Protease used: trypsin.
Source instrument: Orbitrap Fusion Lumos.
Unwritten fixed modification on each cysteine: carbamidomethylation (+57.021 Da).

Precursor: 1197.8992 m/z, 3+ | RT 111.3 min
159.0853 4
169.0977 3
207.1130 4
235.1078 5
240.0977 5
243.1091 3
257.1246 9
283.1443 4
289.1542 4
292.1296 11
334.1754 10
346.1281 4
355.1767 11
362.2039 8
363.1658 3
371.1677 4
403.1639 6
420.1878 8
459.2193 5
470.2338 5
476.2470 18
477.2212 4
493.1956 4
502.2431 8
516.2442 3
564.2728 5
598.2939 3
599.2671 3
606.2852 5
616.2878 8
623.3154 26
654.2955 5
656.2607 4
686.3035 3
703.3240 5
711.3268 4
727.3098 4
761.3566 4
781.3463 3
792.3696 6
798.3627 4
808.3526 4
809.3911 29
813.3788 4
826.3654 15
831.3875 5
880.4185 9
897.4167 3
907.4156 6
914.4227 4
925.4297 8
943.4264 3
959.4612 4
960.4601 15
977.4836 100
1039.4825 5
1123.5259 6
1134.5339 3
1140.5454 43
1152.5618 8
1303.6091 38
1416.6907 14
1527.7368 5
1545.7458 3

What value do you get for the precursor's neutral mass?
Subtract 1.00728 from the m/z and multiply the result by 3: 3590.676 Da.

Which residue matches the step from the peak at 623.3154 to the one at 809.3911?
For a gap of 186.0757, the match is tryptophan (W), with residue mass 186.0793.

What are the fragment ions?
y3 (362.2039), y4 (476.2470), y5 (623.3154), y6 (809.3911), y8 (977.4836), y9 (1140.5454), y10 (1303.6091), y11 (1416.6907), b3 (334.1754), b6 (711.3268), b7 (826.3654), b8 (925.4297), b9 (1039.4825), b10 (1152.5618), y4-NH3 (459.2193), y5-NH3 (606.2852), y6-NH3 (792.3696), y8-H2O (959.4612), y8-NH3 (960.4601), y9-NH3 (1123.5259), y12-NH3 (1527.7368), b7-H2O (808.3526), b8-H2O (907.4156), b10-H2O (1134.5339), a7 (798.3627), int PA (169.0977), int AY-CO (207.1130), int AY (235.1078), int NQ (243.1091), int QQ (257.1246), int QY (292.1296), int PAW (355.1767), int QYA (363.1658), int NQQ (371.1677), int QQY (420.1878), int NLNQ (470.2338), int FTED (493.1956), int PAWF (502.2431), int PAWFN (616.2878), int PAWFNS (703.3240)

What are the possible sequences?
VAYFTEDVNLNQQYAYQQIYYPAWFNSQK 0.99